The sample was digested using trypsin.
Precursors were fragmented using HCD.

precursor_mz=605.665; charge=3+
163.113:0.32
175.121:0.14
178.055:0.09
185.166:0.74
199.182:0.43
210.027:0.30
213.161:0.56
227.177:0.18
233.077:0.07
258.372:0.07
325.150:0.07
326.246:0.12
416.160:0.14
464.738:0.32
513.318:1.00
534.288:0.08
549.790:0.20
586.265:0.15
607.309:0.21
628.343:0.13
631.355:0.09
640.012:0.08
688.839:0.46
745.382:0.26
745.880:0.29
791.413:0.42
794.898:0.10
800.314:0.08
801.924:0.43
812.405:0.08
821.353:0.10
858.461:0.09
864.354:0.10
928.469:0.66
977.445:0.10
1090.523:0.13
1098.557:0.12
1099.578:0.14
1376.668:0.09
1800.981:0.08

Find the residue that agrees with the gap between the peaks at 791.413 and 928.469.
Here the gap is 137.056, a match for histidine (H) with its residue mass of 137.059.

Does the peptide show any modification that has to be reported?
No reportable modification.

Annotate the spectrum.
{"y(1)": 175.121, "y(4)": 513.318, "y(5)": 628.343, "y(6)": 791.413, "y(7)": 928.469, "y(7)^2": 464.738, "y(9)^2": 549.790, "y(10)^2": 607.309, "y(11)": 1376.668, "y(11)^2": 688.839, "y(12)^2": 745.382, "y(13)^2": 801.924, "y(14)^2": 858.461, "b(2)": 213.161, "b(3)": 326.246, "a(2)": 185.166, "internal LL-28": 199.182, "internal LL": 227.177, "internal HYD": 416.160, "y(12)^2 iso1": 745.880}

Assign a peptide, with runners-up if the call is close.
VLLIYDGIHYDPLQR - confident, 99%

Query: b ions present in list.
b2 and b3.

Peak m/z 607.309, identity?
At m/z 607.309: y(10)^2, corresponding to the last 10 residues (DGIHYDPLQR), charge 2+.

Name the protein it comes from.
Ubiquitin thioesterase OTU1 (YOD1, Q5VVQ6), residues 259 to 273.